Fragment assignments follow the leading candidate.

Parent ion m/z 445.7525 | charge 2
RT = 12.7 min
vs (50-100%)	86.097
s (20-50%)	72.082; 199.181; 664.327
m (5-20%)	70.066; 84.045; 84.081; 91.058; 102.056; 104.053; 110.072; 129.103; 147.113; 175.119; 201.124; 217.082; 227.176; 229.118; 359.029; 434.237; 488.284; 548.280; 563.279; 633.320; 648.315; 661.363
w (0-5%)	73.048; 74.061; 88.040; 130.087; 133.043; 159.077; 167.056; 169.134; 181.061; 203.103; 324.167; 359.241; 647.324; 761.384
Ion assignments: immonium L/I = 86.097 | y6 = 664.327 | a2 = 199.181 | y1 = 175.119 | y4 = 434.237 | b2 = 227.176 | immonium E = 102.056 | y5 = 563.279 | immonium E-H2O = 84.045 | immonium T = 74.061 | int AS = 159.077
Proposed peptide: LITETASR
Certainty: firm
Alternative assignments: -
Elemental formula: C37H67N11O14
Error: +4.0 ppm
Explained intensity: 54%
Bonds covered: 4 of 7
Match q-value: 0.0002
Measured neutral mass: 889.490 Da

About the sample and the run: Digestion: trypsin. Fragmentation mode: HCD.